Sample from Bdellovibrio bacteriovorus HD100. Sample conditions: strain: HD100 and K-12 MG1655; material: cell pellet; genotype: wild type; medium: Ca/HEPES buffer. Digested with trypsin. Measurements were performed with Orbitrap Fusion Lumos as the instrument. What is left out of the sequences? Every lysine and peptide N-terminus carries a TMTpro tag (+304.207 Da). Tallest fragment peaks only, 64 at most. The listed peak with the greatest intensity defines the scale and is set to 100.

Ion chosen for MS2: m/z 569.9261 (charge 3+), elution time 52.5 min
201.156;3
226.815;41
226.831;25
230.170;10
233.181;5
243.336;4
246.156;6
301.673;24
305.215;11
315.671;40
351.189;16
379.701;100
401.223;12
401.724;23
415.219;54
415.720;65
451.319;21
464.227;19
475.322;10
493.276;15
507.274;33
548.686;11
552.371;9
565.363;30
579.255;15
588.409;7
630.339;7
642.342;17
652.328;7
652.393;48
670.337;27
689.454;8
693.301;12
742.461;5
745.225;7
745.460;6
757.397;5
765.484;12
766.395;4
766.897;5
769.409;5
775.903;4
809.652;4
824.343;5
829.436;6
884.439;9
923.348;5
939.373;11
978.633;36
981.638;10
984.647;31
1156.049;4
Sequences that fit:
#1 DSYVDMNDSMAR | 0.99
PTMs: only the fixed ones
Molecular formula: C63[13C]7H111N17[15N]2O26S2
Calculated mass: 1706.7565 Da
Precursor mass error: +0.0 ppm
Bond coverage: 8 of 11
From protein: Aminoglycoside phosphotransferase domain-containing protein (Bd0154, Q6MRD4)
Neutral mass: 1706.756 Da
Ion assignments:
201.156;3 "n/a"
226.815;41 "n/a"
226.831;25 "n/a"
230.170;10 "n/a"
233.181;5 "n/a"
243.336;4 "n/a"
246.156;6 "y2"
301.673;24 "n/a"
305.215;11 "whole tag"
315.671;40 "n/a"
351.189;16 "n/a"
379.701;100 "n/a"
401.223;12 "n/a"
401.724;23 "n/a"
415.219;54 "n/a"
415.720;65 "n/a"
451.319;21 "n/a"
464.227;19 "y4"
475.322;10 "n/a"
493.276;15 "n/a"
507.274;33 "b2"
548.686;11 "n/a"
552.371;9 "n/a"
565.363;30 "n/a"
579.255;15 "y5"
588.409;7 "n/a"
630.339;7 "n/a"
642.342;17 "a3"
652.328;7 "b3-H2O"
652.393;48 "n/a"
670.337;27 "b3"
689.454;8 "n/a"
693.301;12 "y6"
742.461;5 "n/a"
745.225;7 "n/a"
745.460;6 "n/a"
757.397;5 "n/a"
765.484;12 "n/a"
766.395;4 "n/a"
766.897;5 "n/a"
769.409;5 "b4"
775.903;4 "n/a"
809.652;4 "n/a"
824.343;5 "y7"
829.436;6 "n/a"
884.439;9 "b5"
923.348;5 "n/a"
939.373;11 "y8"
978.633;36 "n/a"
981.638;10 "n/a"
984.647;31 "n/a"
1156.049;4 "n/a"
Likely also present: MGHAGAIISGGK (3+), giving y1 451.319, b2 493.276, y3 565.363, b3 630.339, y4 652.393, y5 765.484, b6 829.436